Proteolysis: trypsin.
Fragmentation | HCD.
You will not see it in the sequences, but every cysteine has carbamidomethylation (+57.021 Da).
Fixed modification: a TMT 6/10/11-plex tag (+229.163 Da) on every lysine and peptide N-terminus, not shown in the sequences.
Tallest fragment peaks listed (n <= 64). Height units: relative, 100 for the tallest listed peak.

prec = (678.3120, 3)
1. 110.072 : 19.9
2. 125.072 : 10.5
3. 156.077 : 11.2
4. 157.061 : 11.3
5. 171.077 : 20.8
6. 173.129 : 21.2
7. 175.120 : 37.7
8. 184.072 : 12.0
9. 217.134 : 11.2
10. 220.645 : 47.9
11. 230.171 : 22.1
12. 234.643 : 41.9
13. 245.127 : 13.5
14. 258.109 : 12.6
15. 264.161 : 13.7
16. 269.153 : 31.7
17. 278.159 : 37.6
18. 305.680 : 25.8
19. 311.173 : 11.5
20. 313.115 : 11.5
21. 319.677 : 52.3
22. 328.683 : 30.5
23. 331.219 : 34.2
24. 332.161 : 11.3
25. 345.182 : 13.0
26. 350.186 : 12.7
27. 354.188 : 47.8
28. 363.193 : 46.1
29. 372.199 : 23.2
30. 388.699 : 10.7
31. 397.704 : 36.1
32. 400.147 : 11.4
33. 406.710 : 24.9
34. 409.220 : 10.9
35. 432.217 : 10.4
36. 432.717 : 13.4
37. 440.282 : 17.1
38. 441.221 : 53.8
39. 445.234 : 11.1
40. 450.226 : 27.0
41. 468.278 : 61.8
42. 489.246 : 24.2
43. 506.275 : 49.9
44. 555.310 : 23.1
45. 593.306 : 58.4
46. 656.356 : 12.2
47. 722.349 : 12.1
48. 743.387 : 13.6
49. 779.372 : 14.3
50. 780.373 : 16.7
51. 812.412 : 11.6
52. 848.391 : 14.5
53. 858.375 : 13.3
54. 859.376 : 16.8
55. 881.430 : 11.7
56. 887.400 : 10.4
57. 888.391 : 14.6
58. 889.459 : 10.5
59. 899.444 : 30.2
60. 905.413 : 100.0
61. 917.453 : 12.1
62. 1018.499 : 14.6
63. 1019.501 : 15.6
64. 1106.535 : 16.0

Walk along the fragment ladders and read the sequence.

A neutral mass of 2031.914 Da follows from the precursor at m/z 678.3120 with charge 3+.

y ions: C-terminus first, starting mass water plus a proton (19.018):
y1 175.120: +156.102 = R
y3 409.220: +234.100 = perhaps A + Y, or F + S, or H + P (order unknown)
y4 506.275: +97.055 = P
y5 593.306: +87.031 = S
y6 722.349: +129.043 = E
y7 779.372: +57.023 = G
Between the last y ion and the whole peptide (MH+): 1253.55 = a gap of unknown composition

b series (read from the N-terminus; start 1.007, a proton):
b1 331.219: +330.212 = T with the terminal +229.16
b2 468.278: +137.059 = H
b3 555.310: +87.032 = S
b4 656.356: +101.046 = T
b5 743.387: +87.031 = S
b7 917.453: +174.066 = a gap consistent with S + S

Given the precursor mass, the b ion at 917.453 and the y ion at 779.372 break bonds that are 337.10 apart: a gap of unknown composition

So far the sequence reads THSTS(174.066 Da)(337.10 Da)GESP(234.100 Da)R, with masses in place of the unread parts.

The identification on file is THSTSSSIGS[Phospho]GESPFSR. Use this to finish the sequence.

The gap of 174.066 is SS, calculated 174.064.
The gap of 337.10 is IGS[Phospho], calculated 337.104.
The gap of 234.100 is FS, calculated 234.100.
The whole peptide comes to 2031.910 Da, against 2031.914 measured.

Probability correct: 99%
Labelled peaks:
  175.120 y1 +R
  409.220 y3 +FS
  506.275 y4 +P
  593.306 y5 +S
  722.349 y6 +E
  779.372 y7 +G
  331.219 b1 +T
  468.278 b2 +H
  234.643 b2^2
  555.310 b3 +S
  278.159 b3^2
  656.356 b4 +T
  328.683 b4^2
  743.387 b5 +S
  372.199 b5^2
  917.453 b7 +SS
  245.127 y2-NH3
  489.246 y4-NH3
  848.391 y8-H3PO4
  905.413 y9-H3PO4
  1018.499 y10-H3PO4
  269.153 b3-H2O^2
  319.677 b4-H2O^2
  363.193 b5-H2O^2
  812.412 b6-H2O
  406.710 b6-H2O^2
  899.444 b7-H2O
  450.226 b7-H2O^2
  440.282 a2
  889.459 a7
  332.161 internal SPF
  110.072 Imm-H
  230.171 cleaved tag
  1019.501 y10-H3PO4 M+1